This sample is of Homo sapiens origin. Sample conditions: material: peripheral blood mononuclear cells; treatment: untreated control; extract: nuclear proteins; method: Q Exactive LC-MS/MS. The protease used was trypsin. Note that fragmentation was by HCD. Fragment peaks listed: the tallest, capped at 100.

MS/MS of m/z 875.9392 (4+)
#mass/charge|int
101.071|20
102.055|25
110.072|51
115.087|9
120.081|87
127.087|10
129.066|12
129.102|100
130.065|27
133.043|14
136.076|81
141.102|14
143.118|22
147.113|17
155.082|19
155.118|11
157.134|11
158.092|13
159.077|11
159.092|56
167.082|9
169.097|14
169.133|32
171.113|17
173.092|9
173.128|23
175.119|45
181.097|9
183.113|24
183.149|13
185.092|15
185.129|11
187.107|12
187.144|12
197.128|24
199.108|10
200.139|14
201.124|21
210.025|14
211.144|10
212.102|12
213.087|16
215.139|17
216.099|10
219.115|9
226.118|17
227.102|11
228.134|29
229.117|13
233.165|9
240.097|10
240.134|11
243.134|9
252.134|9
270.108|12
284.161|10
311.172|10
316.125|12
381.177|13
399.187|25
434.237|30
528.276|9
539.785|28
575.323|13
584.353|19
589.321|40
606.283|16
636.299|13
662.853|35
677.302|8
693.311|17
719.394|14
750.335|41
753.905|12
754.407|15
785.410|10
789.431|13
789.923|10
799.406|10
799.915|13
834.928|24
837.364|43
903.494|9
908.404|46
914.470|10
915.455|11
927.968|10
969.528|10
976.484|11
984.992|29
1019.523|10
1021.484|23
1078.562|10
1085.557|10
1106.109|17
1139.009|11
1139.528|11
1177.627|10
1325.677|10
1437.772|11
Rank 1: AVVLRGHESEVFIC[Carbamidomethyl]AWNPVSDLLASGSGDSTAR
P(correct): 99%
Mods: carbamidomethylation on C14
Chemical formula: C151H238N44O50S
Matched intensity: 44%
Bond coverage: 17 of 32
Protein match: F-box-like/WD repeat-containing protein TBL1XR1 (TBL1XR1, Q9BZK7)
Residues: 162-194
Residues the ladder does not order: A1-V2, V3-E10, P18-L22, G28-D29, S30-A32
Matched peaks: y1 (175.119), y4 (434.237), y6 (606.283), y7 (693.311), y8 (750.335), y9 (837.364), y10 (908.404), y11 (1021.484), b2 (171.113), b10 (1078.562), b10^2+ (539.785), b11 (1177.627), b11^2+ (589.321), b12^2+ (662.853), b13 (1437.772), b13^2+ (719.394), b14^2+ (799.406), b15^2+ (834.928), b16^2+ (927.968), b17^2+ (984.992), y1-NH3 (158.092), b17-NH3^2+ (976.484), a2 (143.118), ASG internal (216.099), PVS internal (284.161), NPV internal (311.172), PVSD internal (399.187), E immonium (102.055), H immonium (110.072), F immonium (120.081), C(cam) immonium (133.043), W immonium (159.092), b14^2+ M+1 (799.915)